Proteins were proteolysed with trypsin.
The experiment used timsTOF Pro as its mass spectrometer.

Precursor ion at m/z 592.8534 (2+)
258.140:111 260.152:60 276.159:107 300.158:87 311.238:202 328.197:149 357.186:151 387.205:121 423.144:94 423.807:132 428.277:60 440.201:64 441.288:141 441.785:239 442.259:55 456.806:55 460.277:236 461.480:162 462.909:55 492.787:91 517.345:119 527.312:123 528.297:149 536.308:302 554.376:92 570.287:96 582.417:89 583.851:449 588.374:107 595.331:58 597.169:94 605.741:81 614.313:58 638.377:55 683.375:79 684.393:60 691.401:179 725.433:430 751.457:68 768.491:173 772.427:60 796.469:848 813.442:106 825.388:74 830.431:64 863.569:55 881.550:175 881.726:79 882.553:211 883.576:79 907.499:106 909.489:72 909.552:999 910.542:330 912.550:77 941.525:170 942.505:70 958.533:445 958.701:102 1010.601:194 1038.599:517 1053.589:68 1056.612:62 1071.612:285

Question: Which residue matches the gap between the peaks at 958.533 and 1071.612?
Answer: A residue mass of 113.084, that of leucine or isoleucine (L/I), matches the observed gap of 113.079.

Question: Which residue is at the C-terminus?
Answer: K, that is, lysine.

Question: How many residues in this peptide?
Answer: Residues: 11.

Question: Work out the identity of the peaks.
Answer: 909.552 [b_9], 796.469 [b_8], 1038.599 [b_10], 583.851 [parent-H2O(2+)], 958.533 [y_9], 725.433 [b_7], 536.308 [y_10(2+)], 1071.612 [y_10], 460.277 [y_4], 1010.601 [a_10], 527.312 [y_10-H2O(2+)], 258.140 [y_2-H2O], 276.159 [y_2], 300.158 [DAL internal], 1053.589 [y_10-H2O], 614.313 [y_6-H2O], 442.259 [y_4-H2O]

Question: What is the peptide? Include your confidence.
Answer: {"LLGIRGDALEK": "almost certain"}

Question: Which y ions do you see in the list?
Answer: y2, y4, y9 and y10.

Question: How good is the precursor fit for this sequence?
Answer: Error in ppm: -0.2 (calculated m/z 592.8535).

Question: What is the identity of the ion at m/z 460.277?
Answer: m/z 460.277: y_4, the last 4 residues (ALEK), charge 1+.

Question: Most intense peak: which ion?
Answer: That's b_9 at m/z 909.552, in other words the first 9 residues (LLGIRGDAL), charge 1+.